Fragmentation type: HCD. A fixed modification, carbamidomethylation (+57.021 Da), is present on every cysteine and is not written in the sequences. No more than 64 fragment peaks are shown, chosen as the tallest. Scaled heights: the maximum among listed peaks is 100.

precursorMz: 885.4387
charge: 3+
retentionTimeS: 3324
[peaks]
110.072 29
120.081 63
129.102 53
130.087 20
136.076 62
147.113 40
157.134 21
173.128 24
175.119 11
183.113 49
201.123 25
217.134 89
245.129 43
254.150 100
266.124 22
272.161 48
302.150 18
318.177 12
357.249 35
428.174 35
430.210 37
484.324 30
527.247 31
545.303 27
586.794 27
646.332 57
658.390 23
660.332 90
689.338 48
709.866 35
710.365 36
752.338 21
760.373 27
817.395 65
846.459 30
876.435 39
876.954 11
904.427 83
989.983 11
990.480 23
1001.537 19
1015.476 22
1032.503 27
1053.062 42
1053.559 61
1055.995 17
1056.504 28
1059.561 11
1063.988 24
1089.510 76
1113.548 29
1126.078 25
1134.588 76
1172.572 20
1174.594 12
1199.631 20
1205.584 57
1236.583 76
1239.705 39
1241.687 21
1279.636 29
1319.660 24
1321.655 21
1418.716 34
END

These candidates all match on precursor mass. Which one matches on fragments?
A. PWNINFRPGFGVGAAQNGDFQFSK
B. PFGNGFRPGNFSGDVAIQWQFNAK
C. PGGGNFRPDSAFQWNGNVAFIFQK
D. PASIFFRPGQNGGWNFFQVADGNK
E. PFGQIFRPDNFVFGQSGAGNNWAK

E: PFGQIFRPDNFVFGQSGAGNNWAK. Matched b and y ions stand at 1 for A, 6 for B, 2 for C, 2 for D and 20 for E.

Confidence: very strong
Explained peaks:
120.081 Imm-F
129.102 y1-H2O
130.087 y1-NH3
147.113 y1
201.123 y2-NH3
217.134 a2
245.129 b2
302.150 b3
430.210 b4
586.794 b10²⁺
660.332 b11²⁺
689.338 y6
709.866 b12²⁺
710.365 b12²⁺+i
760.373 y7
817.395 y8
846.459 b7
904.427 y9
1015.476 y10-NH3
1032.503 y10
1056.504 y19²⁺
1089.510 y11
1172.572 b10
1205.584 y22²⁺
1236.583 y12
1319.660 b11
1418.716 b12